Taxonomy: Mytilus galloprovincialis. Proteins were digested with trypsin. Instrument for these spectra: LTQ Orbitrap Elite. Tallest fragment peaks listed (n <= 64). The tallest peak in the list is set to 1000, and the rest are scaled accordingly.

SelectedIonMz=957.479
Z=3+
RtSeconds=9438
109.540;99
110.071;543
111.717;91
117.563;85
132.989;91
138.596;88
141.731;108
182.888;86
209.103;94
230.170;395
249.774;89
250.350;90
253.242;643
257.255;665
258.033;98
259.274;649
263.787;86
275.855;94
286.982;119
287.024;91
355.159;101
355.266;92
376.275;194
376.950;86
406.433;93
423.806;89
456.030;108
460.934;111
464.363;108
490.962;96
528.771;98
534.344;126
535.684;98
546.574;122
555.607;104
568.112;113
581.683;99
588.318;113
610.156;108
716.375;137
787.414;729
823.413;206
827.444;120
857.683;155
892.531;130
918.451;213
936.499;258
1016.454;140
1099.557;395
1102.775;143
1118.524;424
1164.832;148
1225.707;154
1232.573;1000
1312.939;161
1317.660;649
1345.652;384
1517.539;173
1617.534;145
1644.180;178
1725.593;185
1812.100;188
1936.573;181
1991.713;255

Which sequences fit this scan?
[+229.1629]-TAEGQAMAENIHAFAYLEC[+57.0215]SAK[+229.1629]
Assignment confidence: confident, 99%
Other candidates: -

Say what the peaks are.
* 376.275 = y1 +K[+229.1629]
* 534.344 = y3 +SA
* 823.413 = y5 +EC[+57.0215]
* 936.499 = y6 +L
* 1099.557 = y7 +Y
* 1317.660 = y9 +FA
* 588.318 = b4
* 716.375 = b5 +Q
* 787.414 = b6 +A
* 918.451 = b7 +M
* 1118.524 = b9 +AE
* 1232.573 = b10 +N
* 1345.652 = b11 +I
* 209.103 = internal HA
* 110.071 = imm(H)
* 230.170 = intact tag

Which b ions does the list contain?
b4, b5, b6, b7, b9, b10 and b11.

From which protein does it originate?
Ras homolog gene family, member A (MGAL_10B047072, A0A8B6G0T3), residues 141 to 162.